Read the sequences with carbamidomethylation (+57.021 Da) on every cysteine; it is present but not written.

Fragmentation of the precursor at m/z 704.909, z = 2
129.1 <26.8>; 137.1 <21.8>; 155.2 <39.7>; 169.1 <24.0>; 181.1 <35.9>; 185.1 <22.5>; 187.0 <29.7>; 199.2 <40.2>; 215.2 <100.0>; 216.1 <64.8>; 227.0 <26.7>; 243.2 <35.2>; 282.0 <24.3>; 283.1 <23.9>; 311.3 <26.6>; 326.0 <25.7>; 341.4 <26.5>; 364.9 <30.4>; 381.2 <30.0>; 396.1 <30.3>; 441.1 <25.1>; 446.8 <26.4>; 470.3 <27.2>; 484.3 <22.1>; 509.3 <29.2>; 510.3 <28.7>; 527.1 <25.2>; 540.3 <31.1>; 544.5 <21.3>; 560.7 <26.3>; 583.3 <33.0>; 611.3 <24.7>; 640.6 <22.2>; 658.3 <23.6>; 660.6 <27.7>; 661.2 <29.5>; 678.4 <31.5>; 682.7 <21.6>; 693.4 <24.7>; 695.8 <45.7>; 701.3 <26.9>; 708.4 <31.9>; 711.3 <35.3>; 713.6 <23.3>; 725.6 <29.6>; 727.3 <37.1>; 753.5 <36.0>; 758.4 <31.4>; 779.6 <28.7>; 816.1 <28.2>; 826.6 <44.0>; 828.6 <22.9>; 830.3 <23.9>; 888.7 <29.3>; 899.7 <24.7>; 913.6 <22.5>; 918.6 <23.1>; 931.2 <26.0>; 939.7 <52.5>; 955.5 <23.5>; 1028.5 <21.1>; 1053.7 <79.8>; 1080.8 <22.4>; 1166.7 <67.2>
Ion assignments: 155.2: y1, 509.3: y4, 725.6: y6, 826.6: y7, 939.7: y8, 1053.7: y9, 1166.7: y10, 640.6: y11²⁺, 243.2: b2, 470.3: b4, 583.3: b5, 753.5: b7-H2O, 215.2: a2, 695.8: precursor-H2O²⁺
Best hit: EILNLTSELLQK[Label:13C(6)15N(2)] - high
Modified residues: a heavy SILAC label on K12
Molecular formula: C56[13C]6H109N13[15N]2O21
Matched intensity: 32%
Source protein: Actin-histidine N-methyltransferase (SETD3, Q86TU7)
Location: 24-35
Taxon: Homo sapiens

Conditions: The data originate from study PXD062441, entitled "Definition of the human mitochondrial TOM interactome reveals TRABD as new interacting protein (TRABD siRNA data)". Taxon: Homo sapiens. The sample: strain: HEK293 Flp-In T-REx; material: whole cell lysate; medium: SILAC DMEM high glucose with 10% dialyzed FBS; time: 72 h after siRNA transfection; silac mix: TRABD siRNA versus non-targeting siRNA. The enzyme used for digestion was trypsin. The instrument was Orbitrap Ascend, and the fragmentation method was HCD. Expect fragment mass errors of up to 0.5 m/z.